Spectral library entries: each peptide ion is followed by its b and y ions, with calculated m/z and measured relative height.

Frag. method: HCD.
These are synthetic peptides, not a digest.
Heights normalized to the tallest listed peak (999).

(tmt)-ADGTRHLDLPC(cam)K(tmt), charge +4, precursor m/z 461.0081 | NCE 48
mz=268.657 int=10 "y2(2+)"
mz=289.826 int=30 "b6(3+)"
mz=301.207 int=150 "b1"
mz=317.183 int=120 "y3(2+)"
mz=365.706 int=699 "b5(2+)"
mz=365.863 int=60 "b8(3+)"
mz=376.276 int=809 "y1"
mz=416.234 int=450 "b2"
mz=434.235 int=370 "b6(2+)"
mz=473.256 int=110 "b3"
mz=490.777 int=140 "b7(2+)"
mz=536.306 int=999 "y2"
mz=548.291 int=839 "b8(2+)"
mz=574.303 int=140 "b4"
mz=633.359 int=210 "y3"
mz=634.361 int=50 "y8(2+)"
mz=730.405 int=120 "b5"
mz=867.463 int=30 "b6"

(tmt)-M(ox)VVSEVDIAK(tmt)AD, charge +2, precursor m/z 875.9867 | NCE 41
mz=377.206 int=470 "b1"
mz=476.274 int=240 "b2"
mz=562.340 int=659 "y3"
mz=575.342 int=110 "b3"
mz=633.377 int=879 "y4"
mz=662.374 int=50 "b4"
mz=746.461 int=999 "y5"
mz=791.417 int=120 "b5"
mz=809.468 int=30 "b11(2+)"
mz=861.488 int=470 "y6"
mz=890.485 int=50 "b6"
mz=960.556 int=330 "y7"
mz=1005.512 int=160 "b7"
mz=1089.599 int=280 "y8"
mz=1118.596 int=50 "b8"
mz=1176.631 int=529 "y9"
mz=1275.699 int=260 "y10"
mz=1374.768 int=190 "y11"

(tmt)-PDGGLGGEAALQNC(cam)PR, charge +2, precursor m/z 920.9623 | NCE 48
mz=175.119 int=400 "y1"
mz=272.172 int=609 "y2"
mz=432.202 int=150 "y3"
mz=442.250 int=999 "b2"
mz=499.271 int=330 "b3"
mz=546.245 int=100 "y4"
mz=556.293 int=519 "b4"
mz=669.377 int=300 "b5"
mz=726.398 int=260 "b6"
mz=783.420 int=330 "b7"
mz=929.462 int=80 "y8"
mz=983.500 int=290 "b9"
mz=1054.537 int=210 "b10"
mz=1399.675 int=110 "y14"

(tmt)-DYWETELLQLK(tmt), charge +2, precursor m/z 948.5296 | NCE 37
mz=345.197 int=999 "b1"
mz=376.276 int=839 "y1"
mz=489.360 int=599 "y2"
mz=508.260 int=669 "b2"
mz=617.418 int=529 "y3"
mz=694.340 int=390 "b3"
mz=730.502 int=410 "y4"
mz=823.382 int=559 "b4"
mz=843.586 int=250 "y5"
mz=924.430 int=270 "b5"
mz=972.629 int=140 "y6"
mz=1053.473 int=749 "b6"
mz=1073.677 int=240 "y7"
mz=1166.557 int=529 "b7"
mz=1202.719 int=160 "y8"
mz=1279.641 int=290 "b8"
mz=1388.799 int=100 "y9"
mz=1407.699 int=170 "b9"
mz=1520.783 int=50 "b10"
mz=1551.862 int=70 "y10"

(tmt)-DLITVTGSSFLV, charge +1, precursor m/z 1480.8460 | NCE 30
mz=345.197 int=290 "b1"
mz=458.281 int=280 "b2"
mz=571.365 int=879 "b3"
mz=672.413 int=450 "b4"
mz=771.481 int=859 "b5"
mz=872.529 int=999 "b6"
mz=929.551 int=400 "b7"
mz=1016.583 int=629 "b8"
mz=1103.615 int=539 "b9"
mz=1250.683 int=420 "b10"
mz=1363.767 int=749 "b11"

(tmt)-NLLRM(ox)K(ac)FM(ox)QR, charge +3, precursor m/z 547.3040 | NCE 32
mz=175.119 int=999 "y1"
mz=299.144 int=70 "y4(2+)"
mz=303.178 int=190 "y2"
mz=344.213 int=130 "b1"
mz=363.745 int=629 "b4(2+)"
mz=437.263 int=90 "b5(2+)"
mz=450.213 int=140 "y3"
mz=457.297 int=769 "b2"
mz=522.315 int=290 "b6(2+)"
mz=570.381 int=370 "b3"
mz=595.849 int=430 "b7(2+)"
mz=597.281 int=330 "y4"
mz=733.396 int=200 "b9(2+)"
mz=767.387 int=140 "y5"
mz=873.518 int=190 "b5"
mz=914.422 int=100 "y6"

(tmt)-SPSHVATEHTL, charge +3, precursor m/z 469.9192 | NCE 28
mz=132.102 int=129 "y1"
mz=233.150 int=176 "y2"
mz=319.677 int=999 "b4(2+)"
mz=369.211 int=329 "b5(2+)"
mz=370.208 int=82 "y3"
mz=404.729 int=165 "b6(2+)"
mz=454.235 int=47 "y8(2+)"
mz=455.253 int=129 "b7(2+)"
mz=501.287 int=364 "b3"
mz=519.775 int=235 "b8(2+)"
mz=588.304 int=165 "b9(2+)"
mz=600.299 int=94 "y5"
mz=638.346 int=247 "b4"
mz=671.336 int=341 "y6"
mz=770.404 int=118 "y7"
mz=909.499 int=35 "b7"